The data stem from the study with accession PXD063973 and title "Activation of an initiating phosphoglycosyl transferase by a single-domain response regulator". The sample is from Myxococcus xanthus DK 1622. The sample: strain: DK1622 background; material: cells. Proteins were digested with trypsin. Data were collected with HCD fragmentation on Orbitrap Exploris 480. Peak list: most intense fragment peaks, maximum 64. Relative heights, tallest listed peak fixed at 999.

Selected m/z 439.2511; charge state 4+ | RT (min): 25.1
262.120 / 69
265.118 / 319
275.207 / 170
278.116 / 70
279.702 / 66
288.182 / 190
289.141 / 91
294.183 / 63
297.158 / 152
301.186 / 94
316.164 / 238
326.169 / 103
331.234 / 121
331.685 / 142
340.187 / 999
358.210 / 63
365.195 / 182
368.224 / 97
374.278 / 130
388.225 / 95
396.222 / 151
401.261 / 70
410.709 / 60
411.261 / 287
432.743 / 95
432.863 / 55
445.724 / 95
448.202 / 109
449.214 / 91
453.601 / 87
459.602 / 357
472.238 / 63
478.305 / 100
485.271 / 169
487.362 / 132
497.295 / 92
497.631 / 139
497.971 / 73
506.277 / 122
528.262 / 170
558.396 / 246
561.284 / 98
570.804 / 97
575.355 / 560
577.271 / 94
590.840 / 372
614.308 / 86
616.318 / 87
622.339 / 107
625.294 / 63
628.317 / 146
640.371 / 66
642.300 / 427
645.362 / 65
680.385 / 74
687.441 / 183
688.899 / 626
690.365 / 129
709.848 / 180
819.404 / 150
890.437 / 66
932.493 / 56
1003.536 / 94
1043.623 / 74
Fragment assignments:
275.21	y2
374.28	y3
487.36	y4
558.40	y5
279.70	y5(2+)
687.44	y6
1043.62	y9
590.84	y10(2+)
640.37	y11(2+)
688.90	y12(2+)
459.60	y12(3+)
497.30	y13(3+)
265.12	b2
680.39	y12-NH3(2+)
449.21	int(PVHD)
577.27	int(PVHDQ)
497.63	y13(3+) M+1
Ranked matches:
1) TYLPVHDQLEALVKK (prob. 0.99)
Mods: none | Backbone bonds with an ion: 10 of 14 | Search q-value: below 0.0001 | Protein: Tetratricopeptide repeat protein (MXAN_2541, Q1D9B3) | Location: 463-477 | Neutral mass: 1752.975 Da | Residues whose order the peaks leave open: T1-Y2, D7-L9